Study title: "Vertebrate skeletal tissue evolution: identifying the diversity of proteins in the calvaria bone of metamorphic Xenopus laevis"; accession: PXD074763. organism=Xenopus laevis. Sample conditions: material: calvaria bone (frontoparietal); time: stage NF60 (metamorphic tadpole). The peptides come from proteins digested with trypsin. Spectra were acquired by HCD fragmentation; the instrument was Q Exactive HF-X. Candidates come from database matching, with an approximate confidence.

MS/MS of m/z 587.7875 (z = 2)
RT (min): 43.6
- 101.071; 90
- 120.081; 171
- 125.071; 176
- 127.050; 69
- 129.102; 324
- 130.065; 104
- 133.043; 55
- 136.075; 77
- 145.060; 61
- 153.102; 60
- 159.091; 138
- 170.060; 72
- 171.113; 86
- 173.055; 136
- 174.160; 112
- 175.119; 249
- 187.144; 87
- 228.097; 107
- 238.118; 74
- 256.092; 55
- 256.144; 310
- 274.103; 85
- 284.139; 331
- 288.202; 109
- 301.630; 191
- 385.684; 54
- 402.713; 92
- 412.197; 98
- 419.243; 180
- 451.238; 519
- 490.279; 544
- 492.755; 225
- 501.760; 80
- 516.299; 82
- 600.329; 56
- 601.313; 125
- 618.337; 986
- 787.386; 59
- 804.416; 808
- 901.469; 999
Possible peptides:
* GDTPWQAMLR | 99%
Modifications: none
Monoisotopic mass: 1173.5601 Da
Error: +0.3 ppm
Bonds covered: 8 of 9
Observed mass: 1173.560 Da
Order not shown by the fragments: G1-D2
Assigned peaks:
- Q immonium, 101.071
- a2, 145.060
- W immonium, 159.091
- b2, 173.055
- y1, 175.119
- b3-18, 256.092
- int. PW-28, 256.144
- b3, 274.103
- int. PW, 284.139
- y2, 288.202
- y6^2+, 402.713
- int. PWQ, 412.197
- y3, 419.243
- y7^2+, 451.238
- y4, 490.279
- y8-18^2+, 492.755
- y8^2+, 501.760
- y5-17, 601.313
- y5, 618.337
- y6-17, 787.386
- y6, 804.416
- y7, 901.469